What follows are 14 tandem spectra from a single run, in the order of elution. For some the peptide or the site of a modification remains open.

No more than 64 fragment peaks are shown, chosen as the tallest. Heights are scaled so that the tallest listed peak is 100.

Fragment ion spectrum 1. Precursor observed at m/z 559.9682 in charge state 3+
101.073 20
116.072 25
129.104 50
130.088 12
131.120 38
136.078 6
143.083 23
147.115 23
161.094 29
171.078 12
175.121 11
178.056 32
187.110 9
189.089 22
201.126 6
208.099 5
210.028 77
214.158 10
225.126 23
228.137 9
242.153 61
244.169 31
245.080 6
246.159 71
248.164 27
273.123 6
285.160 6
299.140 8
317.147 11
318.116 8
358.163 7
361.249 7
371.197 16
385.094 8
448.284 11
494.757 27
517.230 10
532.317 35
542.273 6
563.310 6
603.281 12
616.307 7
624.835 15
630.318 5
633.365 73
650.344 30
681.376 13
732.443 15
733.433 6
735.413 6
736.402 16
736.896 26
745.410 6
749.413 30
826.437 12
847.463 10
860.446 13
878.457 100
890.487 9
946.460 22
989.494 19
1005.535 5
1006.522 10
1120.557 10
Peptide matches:
* STQIKDGTDVTGNLTK (prob. 99%)
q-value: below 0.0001
Fragment ions: 101.073 [Q immonium]; 116.072 [y_2-17(2+)]; 129.104 [y_1-18]; 130.088 [y_1-17]; 147.115 [y_1]; 161.094 [a_2]; 171.078 [b_2-18]; 189.089 [b_2]; 248.164 [y_2]; 273.123 [internal TGN]; 285.160 [internal GNL]; 299.140 [b_3-18]; 317.147 [b_3]; 361.249 [y_3]; 494.757 [y_10-17(2+)]; 532.317 [y_5]; 624.835 [y_12(2+)]; 633.365 [y_6]; 681.376 [y_13(2+)]; 736.402 [y_14-18(2+)]; 736.896 [y_14-17(2+)]; 745.410 [y_14(2+)]; 847.463 [y_8]; 946.460 [b_9]; 1005.535 [y_10]; 1120.557 [y_11]
Probable co-eluting peptide: LQEVSDSITK, charge 2, m/z 560.31; its peaks: 242.153 [b_2]; 371.197 [b_3]; 448.284 [y_4]; 563.310 [y_5]; 650.344 [y_6]; 749.413 [y_7]; 878.457 [y_8]; 1006.522 [y_9]

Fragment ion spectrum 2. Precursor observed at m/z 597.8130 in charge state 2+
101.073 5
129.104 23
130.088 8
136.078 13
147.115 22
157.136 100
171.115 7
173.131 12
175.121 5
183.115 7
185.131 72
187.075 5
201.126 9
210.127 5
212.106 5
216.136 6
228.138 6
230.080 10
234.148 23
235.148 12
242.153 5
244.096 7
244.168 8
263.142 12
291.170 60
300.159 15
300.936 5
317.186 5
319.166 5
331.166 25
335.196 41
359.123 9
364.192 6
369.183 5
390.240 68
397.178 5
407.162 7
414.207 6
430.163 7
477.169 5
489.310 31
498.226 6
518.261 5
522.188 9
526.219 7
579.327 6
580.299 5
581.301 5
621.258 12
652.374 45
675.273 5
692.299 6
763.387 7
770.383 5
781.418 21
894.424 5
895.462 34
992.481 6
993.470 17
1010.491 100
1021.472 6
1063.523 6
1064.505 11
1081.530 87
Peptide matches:
* IADNEYVVGSK (prob. 99%)
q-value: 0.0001
Fragment ions: 129.104 [y_1-18]; 130.088 [y_1-17]; 136.078 [Y immonium]; 147.115 [y_1]; 157.136 [a_2]; 185.131 [b_2]; 187.075 [internal AD]; 216.136 [y_2-18]; 230.080 [internal DN]; 234.148 [y_2]; 235.148 [internal YV-28]; 244.096 [internal NE]; 263.142 [internal YV]; 291.170 [y_3]; 300.159 [b_3]; 359.123 [internal DNE]; 390.240 [y_4]; 397.178 [b_4-17]; 407.162 [internal NEY]; 414.207 [b_4]; 430.163 [internal ADNE]; 489.310 [y_5]; 522.188 [internal DNEY]; 526.219 [b_5-17]; 652.374 [y_6]; 781.418 [y_7]; 895.462 [y_8]; 992.481 [y_9-18]; 993.470 [y_9-17]; 1010.491 [y_9]; 1063.523 [y_10-18]; 1064.505 [y_10-17]; 1081.530 [y_10]

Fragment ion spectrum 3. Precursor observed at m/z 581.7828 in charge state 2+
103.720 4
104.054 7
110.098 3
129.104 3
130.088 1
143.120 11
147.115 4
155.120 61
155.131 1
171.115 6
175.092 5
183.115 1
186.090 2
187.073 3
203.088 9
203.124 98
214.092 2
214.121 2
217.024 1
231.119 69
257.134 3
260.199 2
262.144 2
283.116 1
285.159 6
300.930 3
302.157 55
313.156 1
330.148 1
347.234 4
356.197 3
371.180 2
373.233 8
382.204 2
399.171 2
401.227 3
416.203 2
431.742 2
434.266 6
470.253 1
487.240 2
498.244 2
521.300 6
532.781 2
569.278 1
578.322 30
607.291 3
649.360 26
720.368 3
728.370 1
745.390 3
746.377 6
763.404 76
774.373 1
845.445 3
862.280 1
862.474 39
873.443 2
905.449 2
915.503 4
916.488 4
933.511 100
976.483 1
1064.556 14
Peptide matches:
* ADAGQIMVDDK (prob. 90%)
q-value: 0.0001
Fragment ions: 104.054 [M immonium]; 129.104 [y_1-18]; 130.088 [y_1-17]; 147.115 [y_1]; 187.073 [b_2]; 262.144 [y_2]; 416.203 [y_7-17(2+)]; 720.368 [y_6]; 905.449 [y_8]; 976.483 [y_9]
Probable co-eluting peptide: VMAVNAGSSSLK, charge 2, m/z 582.32; its peaks: 231.119 [b_2]; 260.199 [y_2]; 302.157 [b_3]; 347.234 [y_3]; 401.227 [b_4]; 434.266 [y_4]; 521.300 [y_5]; 578.322 [y_6]; 649.360 [y_7]; 763.404 [y_8]; 862.474 [y_9]; 933.511 [y_10]; 1064.556 [y_11]

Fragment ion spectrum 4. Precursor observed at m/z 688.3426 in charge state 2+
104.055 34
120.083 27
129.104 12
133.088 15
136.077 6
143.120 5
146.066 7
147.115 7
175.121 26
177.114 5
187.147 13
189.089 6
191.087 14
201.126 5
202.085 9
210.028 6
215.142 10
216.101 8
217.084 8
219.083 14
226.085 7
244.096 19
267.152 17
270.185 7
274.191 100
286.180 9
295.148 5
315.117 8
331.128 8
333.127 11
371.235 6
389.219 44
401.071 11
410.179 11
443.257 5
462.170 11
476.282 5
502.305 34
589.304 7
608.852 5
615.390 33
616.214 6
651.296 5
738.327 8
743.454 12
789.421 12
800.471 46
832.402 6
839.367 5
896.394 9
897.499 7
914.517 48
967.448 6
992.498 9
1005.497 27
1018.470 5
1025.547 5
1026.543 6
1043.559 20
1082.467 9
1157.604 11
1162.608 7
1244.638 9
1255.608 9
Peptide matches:
* MSNENGQIIDVR (prob. 99%)
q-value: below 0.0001
Fragment ions: 104.055 [M immonium]; 175.121 [y_1]; 191.087 [a_2]; 202.085 [internal SN]; 216.101 [internal NE-28]; 219.083 [b_2]; 226.085 [internal NE-18]; 244.096 [internal NE]; 274.191 [y_2]; 315.117 [b_3-18]; 331.128 [internal SNE]; 333.127 [b_3]; 389.219 [y_3]; 462.170 [b_4]; 502.305 [y_4]; 615.390 [y_5]; 616.214 [b_6-17]; 743.454 [y_6]; 800.471 [y_7]; 914.517 [y_8]; 1025.547 [y_9-18]; 1026.543 [y_9-17]; 1043.559 [y_9]; 1157.604 [y_10]; 1244.638 [y_11]

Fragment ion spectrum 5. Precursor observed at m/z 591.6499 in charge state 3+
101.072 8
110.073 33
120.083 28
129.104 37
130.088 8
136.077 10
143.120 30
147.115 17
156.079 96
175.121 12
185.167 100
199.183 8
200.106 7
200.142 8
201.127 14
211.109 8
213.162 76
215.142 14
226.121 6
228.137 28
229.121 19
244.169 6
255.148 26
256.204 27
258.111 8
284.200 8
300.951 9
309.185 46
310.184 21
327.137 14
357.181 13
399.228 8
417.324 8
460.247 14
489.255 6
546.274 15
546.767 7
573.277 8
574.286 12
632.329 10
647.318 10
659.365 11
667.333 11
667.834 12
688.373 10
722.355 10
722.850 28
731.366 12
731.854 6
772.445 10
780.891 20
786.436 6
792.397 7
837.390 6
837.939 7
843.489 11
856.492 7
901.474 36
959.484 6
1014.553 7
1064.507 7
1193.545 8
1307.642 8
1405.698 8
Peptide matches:
* VLVQEIDGHDAVEIVH (prob. 90%)
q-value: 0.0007
Fragment ions: 101.072 [Q immonium]; 110.073 [H immonium]; 156.079 [y_1]; 185.167 [a_2]; 213.162 [b_2]; 255.148 [y_2]; 357.181 [internal VQE]; 460.247 [y_8(2+)]; 546.274 [y_10(2+)]; 667.333 [y_12(2+)]; 667.834 [y_12(2+) isotope]; 722.355 [y_13-18(2+)]; 722.850 [y_13-17(2+)]; 731.366 [y_13(2+)]; 780.891 [y_14(2+)]; 901.474 [y_8-18]; 1405.698 [b_13]

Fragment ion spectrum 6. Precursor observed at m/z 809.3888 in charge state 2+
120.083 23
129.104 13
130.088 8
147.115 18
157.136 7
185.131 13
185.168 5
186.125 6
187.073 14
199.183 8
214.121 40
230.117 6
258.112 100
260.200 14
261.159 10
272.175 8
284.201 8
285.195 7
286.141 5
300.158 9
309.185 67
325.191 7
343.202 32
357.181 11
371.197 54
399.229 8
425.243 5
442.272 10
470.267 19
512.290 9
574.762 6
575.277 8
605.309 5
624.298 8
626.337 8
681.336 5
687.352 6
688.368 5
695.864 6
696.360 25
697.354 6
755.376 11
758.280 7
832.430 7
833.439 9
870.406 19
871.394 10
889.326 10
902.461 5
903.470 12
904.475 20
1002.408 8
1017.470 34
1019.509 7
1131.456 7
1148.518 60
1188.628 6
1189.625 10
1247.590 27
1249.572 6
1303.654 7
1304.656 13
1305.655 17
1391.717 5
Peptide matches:
* ADALVMFDENHDIK (prob. 90%)
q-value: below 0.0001
Fragment ions: 120.083 [F immonium]; 129.104 [y_1-18]; 130.088 [y_1-17]; 147.115 [y_1]; 157.136 [internal AL-28]; 185.131 [internal AL]; 187.073 [b_2]; 230.117 [a_3]; 258.112 [b_3]; 260.200 [y_2]; 284.201 [internal ALV]; 300.158 [internal DAL]; 343.202 [a_4]; 371.197 [b_4]; 399.229 [internal DALV]; 442.272 [a_5]; 470.267 [b_5]; 512.290 [y_4]; 574.762 [y_9(2+)]; 624.298 [y_10(2+)]; 626.337 [y_5]; 755.376 [y_6]; 870.406 [y_7]; 1017.470 [y_8]; 1148.518 [y_9]; 1247.590 [y_10]

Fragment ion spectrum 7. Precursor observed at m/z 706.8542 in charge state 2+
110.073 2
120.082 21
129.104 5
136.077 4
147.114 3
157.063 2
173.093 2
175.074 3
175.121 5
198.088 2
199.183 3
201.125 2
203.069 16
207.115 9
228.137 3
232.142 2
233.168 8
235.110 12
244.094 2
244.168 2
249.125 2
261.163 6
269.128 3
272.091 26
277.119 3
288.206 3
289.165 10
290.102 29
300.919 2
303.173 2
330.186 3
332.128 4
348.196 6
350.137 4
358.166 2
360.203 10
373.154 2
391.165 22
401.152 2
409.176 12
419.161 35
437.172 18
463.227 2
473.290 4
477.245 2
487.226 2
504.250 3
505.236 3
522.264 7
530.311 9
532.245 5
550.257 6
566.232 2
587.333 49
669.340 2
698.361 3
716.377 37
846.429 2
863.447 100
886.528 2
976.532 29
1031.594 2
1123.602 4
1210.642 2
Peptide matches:
* SDSFIFEGGLAGGR (prob. 99%)
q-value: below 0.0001
Fragment ions: 120.082 [F immonium]; 175.074 [a_2]; 175.121 [y_1]; 203.069 [b_2]; 207.115 [internal SF-28]; 228.137 [internal GGL]; 232.142 [y_2]; 233.168 [internal FI-28]; 235.110 [internal SF]; 244.094 [internal EGG]; 249.125 [internal FE-28]; 261.163 [internal FI]; 272.091 [b_3-18]; 277.119 [internal FE]; 289.165 [y_3]; 290.102 [b_3]; 330.186 [internal SFI-18]; 332.128 [internal DSF-18]; 348.196 [internal SFI]; 350.137 [internal DSF]; 360.203 [y_4]; 391.165 [internal FEGG]; 409.176 [a_4]; 419.161 [b_4-18]; 437.172 [b_4]; 463.227 [internal DSFI]; 473.290 [y_5]; 522.264 [a_5]; 530.311 [y_6]; 532.245 [b_5-18]; 550.257 [b_5]; 587.333 [y_7]; 698.361 [y_8-18]; 716.377 [y_8]; 846.429 [y_9-17]; 863.447 [y_9]; 976.532 [y_10]; 1123.602 [y_11]; 1210.642 [y_12]

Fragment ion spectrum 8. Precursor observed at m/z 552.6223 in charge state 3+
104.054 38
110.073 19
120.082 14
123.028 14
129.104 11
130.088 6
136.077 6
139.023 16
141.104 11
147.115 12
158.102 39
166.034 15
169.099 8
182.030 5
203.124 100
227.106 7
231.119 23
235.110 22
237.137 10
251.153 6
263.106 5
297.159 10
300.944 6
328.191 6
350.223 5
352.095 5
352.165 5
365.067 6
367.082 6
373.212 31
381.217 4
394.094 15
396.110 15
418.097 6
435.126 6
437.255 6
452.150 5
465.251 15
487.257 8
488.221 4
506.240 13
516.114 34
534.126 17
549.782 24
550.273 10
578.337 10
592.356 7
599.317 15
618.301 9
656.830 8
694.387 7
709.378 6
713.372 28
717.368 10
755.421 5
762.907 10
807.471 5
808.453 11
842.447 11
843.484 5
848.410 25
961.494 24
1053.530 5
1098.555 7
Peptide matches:
* MVLDVHLMVMNPEK (prob. 99%)
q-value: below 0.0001
Fragment ions: 104.054 [M immonium]; 110.073 [H immonium]; 129.104 [y_1-18]; 130.088 [y_1-17]; 147.115 [y_1]; 203.124 [a_2]; 227.106 [internal PE]; 231.119 [b_2]; 237.137 [internal VH]; 251.153 [internal HL]; 328.191 [internal VLD]; 350.223 [internal VHL]; 352.165 [internal DVH]; 373.212 [y_3]; 465.251 [internal LDVH]; 487.257 [y_4]; 549.782 [y_9(2+)]; 599.317 [y_10(2+)]; 618.301 [y_5]; 656.830 [y_11(2+)]; 713.372 [y_12(2+)]; 717.368 [y_6]; 762.907 [y_13(2+)]; 808.453 [b_7]; 848.410 [y_7]; 961.494 [y_8]; 1098.555 [y_9]

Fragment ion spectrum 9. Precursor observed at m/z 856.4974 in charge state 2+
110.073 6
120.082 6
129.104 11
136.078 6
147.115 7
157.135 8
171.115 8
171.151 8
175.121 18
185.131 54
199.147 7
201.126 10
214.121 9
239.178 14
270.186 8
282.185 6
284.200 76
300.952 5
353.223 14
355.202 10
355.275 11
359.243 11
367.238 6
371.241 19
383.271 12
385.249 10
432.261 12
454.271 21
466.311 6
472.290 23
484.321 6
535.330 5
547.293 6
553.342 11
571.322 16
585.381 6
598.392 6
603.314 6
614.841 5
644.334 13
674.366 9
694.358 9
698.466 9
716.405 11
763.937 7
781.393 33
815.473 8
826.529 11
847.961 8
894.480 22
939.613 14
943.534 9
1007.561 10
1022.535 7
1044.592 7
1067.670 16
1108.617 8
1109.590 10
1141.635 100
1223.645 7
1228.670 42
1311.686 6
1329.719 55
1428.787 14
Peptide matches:
* IAVVTSPTGAVIEDIAR (prob. 99%)
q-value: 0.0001
Fragment ions: 157.135 [a_2]; 171.115 [internal AV]; 171.151 [internal VV-28]; 175.121 [y_1]; 185.131 [b_2]; 199.147 [internal VV]; 201.126 [internal VT]; 270.186 [internal AVV]; 284.200 [b_3]; 355.275 [a_4]; 359.243 [y_3]; 383.271 [b_4]; 466.311 [b_5-18]; 484.321 [b_5]; 553.342 [b_6-18]; 571.322 [y_11(2+)]; 603.314 [y_5]; 614.841 [y_12(2+)]; 716.405 [y_6]; 815.473 [y_7]; 943.534 [y_9]; 1044.592 [y_10]; 1141.635 [y_11]; 1228.670 [y_12]; 1329.719 [y_13]; 1428.787 [y_14]

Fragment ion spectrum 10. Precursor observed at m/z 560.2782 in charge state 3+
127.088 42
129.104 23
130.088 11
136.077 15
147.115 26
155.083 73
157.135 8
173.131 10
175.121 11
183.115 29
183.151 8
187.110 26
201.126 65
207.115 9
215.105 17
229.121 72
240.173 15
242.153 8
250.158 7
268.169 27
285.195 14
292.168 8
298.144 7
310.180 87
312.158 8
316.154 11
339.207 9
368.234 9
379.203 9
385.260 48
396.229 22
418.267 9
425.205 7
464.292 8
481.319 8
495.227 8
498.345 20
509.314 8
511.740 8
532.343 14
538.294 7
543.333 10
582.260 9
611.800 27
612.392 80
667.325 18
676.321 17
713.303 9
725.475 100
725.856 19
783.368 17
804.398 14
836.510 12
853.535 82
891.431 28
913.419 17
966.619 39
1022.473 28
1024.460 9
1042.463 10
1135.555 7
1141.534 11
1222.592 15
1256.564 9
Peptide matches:
* LDVESLMSHELDYK (prob. 99%)
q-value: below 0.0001
Fragment ions: 129.104 [y_1-18]; 130.088 [y_1-17]; 136.077 [Y immonium]; 147.115 [y_1]; 201.126 [a_2]; 229.121 [b_2]; 292.168 [y_2-18]; 298.144 [internal VES-18]; 310.180 [y_2]; 316.154 [internal VES]; 425.205 [y_3]; 495.227 [internal HELD]; 511.740 [y_8(2+)]; 538.294 [y_4]; 611.800 [y_10(2+)]; 676.321 [y_11(2+)]; 725.856 [y_12(2+)]; 783.368 [y_13(2+)]; 804.398 [y_6]; 891.431 [y_7]; 1022.473 [y_8]; 1135.555 [y_9]; 1141.534 [b_10]; 1222.592 [y_10]
Probable co-eluting peptide: GPLQINLPLR, charge 2, m/z 560.85; its peaks: 155.083 [b_2]; 175.121 [y_1]; 268.169 [b_3]; 385.260 [y_3]; 396.229 [b_4]; 498.345 [y_4]; 509.314 [b_5]; 612.392 [y_5]; 725.475 [y_6]; 853.535 [y_7]; 966.619 [y_8]

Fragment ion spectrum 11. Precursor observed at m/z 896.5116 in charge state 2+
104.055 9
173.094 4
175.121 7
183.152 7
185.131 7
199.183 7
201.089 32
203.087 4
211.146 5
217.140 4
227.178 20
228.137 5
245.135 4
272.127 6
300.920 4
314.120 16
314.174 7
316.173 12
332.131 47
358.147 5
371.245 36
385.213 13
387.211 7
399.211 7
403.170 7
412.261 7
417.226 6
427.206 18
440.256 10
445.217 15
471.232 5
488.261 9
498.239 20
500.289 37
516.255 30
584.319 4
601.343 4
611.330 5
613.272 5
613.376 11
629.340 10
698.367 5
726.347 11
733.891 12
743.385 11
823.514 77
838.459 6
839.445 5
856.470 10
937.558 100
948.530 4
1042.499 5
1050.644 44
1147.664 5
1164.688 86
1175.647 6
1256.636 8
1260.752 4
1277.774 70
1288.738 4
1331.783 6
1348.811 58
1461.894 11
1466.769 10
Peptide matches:
* LLVPITINYTASDMLK (prob. 90%)
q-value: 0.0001
Fragment ions: 104.055 [M immonium]; 199.183 [a_2]; 227.178 [b_2]; 488.261 [y_4-18]; 733.891 [y_13(2+)]; 1042.499 [y_9]; 1256.636 [y_11]; 1466.769 [y_13]
Probable co-eluting peptide: EAMLALNINPIIEPVR, charge 2, m/z 897.01; its peaks: 175.121 [y_1]; 201.089 [b_2]; 332.131 [b_3]; 371.245 [y_3]; 445.217 [b_4]; 500.289 [y_4]; 516.255 [b_5]; 613.376 [y_5]; 629.340 [b_6]; 743.385 [b_7]; 823.514 [y_7]; 856.470 [b_8]; 937.558 [y_8]; 1050.644 [y_9]; 1164.688 [y_10]; 1277.774 [y_11]; 1348.811 [y_12]; 1461.894 [y_13]

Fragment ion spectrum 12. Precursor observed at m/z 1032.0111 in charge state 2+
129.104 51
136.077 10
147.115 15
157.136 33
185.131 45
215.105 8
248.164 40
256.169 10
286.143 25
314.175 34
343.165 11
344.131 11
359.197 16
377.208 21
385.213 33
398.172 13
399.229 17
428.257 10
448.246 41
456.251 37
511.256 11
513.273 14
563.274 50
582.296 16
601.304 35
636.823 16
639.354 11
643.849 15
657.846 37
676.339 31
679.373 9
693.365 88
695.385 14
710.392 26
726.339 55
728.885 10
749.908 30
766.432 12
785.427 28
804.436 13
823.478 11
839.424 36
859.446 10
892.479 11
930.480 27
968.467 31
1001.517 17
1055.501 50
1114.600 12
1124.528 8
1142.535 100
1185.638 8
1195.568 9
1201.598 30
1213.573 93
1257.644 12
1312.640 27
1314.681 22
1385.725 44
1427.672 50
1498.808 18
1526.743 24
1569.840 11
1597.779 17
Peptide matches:
* MPDIGEGMAEGDITSWLIK (prob. 60%)
Fragment ions: 129.104 [y_1-18]; 147.115 [y_1]; 344.131 [b_3]

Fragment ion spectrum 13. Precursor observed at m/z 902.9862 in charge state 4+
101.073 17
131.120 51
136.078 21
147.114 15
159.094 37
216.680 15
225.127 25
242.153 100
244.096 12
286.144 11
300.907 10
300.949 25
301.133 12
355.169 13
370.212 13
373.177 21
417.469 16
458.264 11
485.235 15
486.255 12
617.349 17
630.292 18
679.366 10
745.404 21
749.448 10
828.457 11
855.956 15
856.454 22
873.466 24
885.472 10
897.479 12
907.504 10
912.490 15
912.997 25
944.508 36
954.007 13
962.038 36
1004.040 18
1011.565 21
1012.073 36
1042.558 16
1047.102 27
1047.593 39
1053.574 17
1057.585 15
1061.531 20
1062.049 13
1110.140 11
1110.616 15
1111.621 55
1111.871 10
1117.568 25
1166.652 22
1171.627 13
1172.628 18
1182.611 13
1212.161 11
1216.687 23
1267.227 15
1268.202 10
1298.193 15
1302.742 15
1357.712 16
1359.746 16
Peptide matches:
* LQQDYDENATVLLVTHGQLIWNLAQQYGHLK (prob. 90%)
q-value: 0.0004
Fragment ions: 101.073 [Q immonium]; 136.078 [Y immonium]; 147.114 [y_1]; 159.094 [W immonium]; 225.127 [b_2-17]; 242.153 [b_2]; 244.096 [internal QD]; 301.133 [internal WN]; 370.212 [b_3]; 485.235 [b_4]; 617.349 [y_5]; 630.292 [b_5-18]; 679.366 [y_11(2+)]; 745.404 [y_6]; 856.454 [y_7-17]; 873.466 [y_7]; 944.508 [y_8]; 1004.040 [y_17(2+)]; 1053.574 [y_18(2+)]; 1057.585 [y_9]; 1061.531 [b_19-17(2+)]; 1117.568 [b_20-18(2+)]; 1166.652 [y_20(2+)]; 1171.627 [y_10]; 1172.628 [y_10 isotope]; 1357.712 [y_11]

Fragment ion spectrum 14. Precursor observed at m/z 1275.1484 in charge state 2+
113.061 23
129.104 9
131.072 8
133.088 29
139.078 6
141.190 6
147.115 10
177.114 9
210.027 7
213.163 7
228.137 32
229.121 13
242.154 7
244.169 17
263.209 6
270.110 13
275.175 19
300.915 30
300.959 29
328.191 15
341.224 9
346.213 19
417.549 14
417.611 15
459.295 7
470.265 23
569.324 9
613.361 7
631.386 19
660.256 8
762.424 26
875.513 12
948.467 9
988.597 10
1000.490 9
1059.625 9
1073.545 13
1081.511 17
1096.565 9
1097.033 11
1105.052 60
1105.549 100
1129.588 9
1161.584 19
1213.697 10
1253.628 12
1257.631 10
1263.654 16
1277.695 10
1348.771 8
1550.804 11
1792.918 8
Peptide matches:
* LNLPGDFNESNAM[Oxidation]AALIMTALAGAK (prob. 90%)
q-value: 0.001
Fragment ions: 129.104 [y_1-18]; 147.115 [y_1]; 228.137 [b_2]; 242.154 [internal LAG]; 270.110 [internal PGD]; 275.175 [y_3]; 341.224 [b_3]; 346.213 [y_4]; 459.295 [y_5]; 631.386 [y_7]; 762.424 [y_8]; 875.513 [y_9]; 988.597 [y_10]; 1000.490 [b_9]; 1059.625 [y_11]; 1105.052 [y_22(2+)]; 1105.549 [y_22(2+) isotope]; 1129.588 [y_23-64(2+)]; 1161.584 [y_23(2+)]; 1277.695 [y_13]; 1792.918 [y_18]

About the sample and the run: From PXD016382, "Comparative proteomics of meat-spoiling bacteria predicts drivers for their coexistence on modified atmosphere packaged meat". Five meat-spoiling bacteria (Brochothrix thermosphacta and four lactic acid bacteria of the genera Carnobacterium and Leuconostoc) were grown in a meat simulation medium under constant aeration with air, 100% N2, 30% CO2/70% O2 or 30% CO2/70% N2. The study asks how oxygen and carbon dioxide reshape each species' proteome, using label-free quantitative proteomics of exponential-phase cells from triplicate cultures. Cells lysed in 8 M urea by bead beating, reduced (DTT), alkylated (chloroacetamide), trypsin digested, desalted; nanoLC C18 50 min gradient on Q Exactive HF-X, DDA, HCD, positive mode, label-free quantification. Sample conditions: material: bacterial cells; medium: meat simulation medium; time: exponential growth phase. For digestion, trypsin was used. The mass spectrometer used was Q Exactive HF-X, with HCD as the fragmentation method.